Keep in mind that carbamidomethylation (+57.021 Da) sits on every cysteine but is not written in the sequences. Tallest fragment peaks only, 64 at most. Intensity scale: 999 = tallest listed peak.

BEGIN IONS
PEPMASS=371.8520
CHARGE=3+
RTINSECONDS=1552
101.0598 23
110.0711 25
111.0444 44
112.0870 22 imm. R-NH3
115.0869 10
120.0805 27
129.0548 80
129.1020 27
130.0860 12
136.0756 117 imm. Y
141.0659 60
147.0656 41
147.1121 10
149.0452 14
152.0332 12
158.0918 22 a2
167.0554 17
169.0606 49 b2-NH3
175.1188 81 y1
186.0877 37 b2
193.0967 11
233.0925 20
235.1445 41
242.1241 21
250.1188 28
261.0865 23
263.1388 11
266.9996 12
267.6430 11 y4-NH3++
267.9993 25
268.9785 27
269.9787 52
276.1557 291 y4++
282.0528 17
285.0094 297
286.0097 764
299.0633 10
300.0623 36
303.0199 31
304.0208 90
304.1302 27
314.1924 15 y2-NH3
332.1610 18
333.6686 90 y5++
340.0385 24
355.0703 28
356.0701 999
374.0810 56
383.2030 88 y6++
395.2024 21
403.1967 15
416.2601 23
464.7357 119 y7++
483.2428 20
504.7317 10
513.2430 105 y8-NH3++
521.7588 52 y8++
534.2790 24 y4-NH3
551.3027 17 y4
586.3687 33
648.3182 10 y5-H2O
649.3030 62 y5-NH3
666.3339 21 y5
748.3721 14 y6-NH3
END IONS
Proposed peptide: ANYVDGYRR (confident, 99%)
Molecular formula: C48H72N16O15; Theoretical neutral mass: 1112.5363 Da; Precursor neutral mass: 1112.534 Da; Order taken from the database: G6-R8

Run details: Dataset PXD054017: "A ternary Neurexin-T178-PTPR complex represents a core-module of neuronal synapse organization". The study's record names Mus musculus and Rattus norvegicus. The proteins had been digested by trypsin.